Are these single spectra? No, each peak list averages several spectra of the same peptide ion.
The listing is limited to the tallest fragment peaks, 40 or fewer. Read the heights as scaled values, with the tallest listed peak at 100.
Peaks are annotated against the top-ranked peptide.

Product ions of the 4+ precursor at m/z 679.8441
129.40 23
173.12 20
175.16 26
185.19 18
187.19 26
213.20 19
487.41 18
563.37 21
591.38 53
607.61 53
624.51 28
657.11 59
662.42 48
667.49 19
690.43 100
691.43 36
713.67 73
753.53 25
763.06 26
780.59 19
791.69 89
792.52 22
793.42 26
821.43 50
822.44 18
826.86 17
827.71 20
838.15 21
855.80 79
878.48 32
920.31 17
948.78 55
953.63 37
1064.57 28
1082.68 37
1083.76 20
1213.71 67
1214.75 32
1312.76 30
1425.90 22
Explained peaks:
690.43: b6
791.69: y14(2+)
855.80: y16(2+)
713.67: y12(2+)
1213.71: y10
657.11: y11(2+)
948.78: y18(2+)
591.38: b5
607.61: y10(2+)
821.43: b7
662.42: a6
953.63: y8
1082.68: y9
691.43: b6+i
878.48: b8
1214.75: y10+i
1312.76: y11
624.51: y5
1064.57: b10
793.42: a7
763.06: y13(2+)
175.16: y1
753.53: y6
1425.90: y12
563.37: a5
1083.76: y9+i
487.41: y4
822.44: b7+i
185.19: b3-H2O(2+)
826.86: y15(2+)
920.31: y17(2+)
Top hit: DRDGFVMGEGAGVLVMESLEHAIKR
Posterior probability: 0.99
Calculated mass: 2715.3473 Da
Order taken from the database: D1-F5, S18-L19, A22-K24

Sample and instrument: The sample material stems from Zea mays. The experiment used HCD for fragmentation. Fragments were measured at unit resolution, so match them within 0.5 m/z.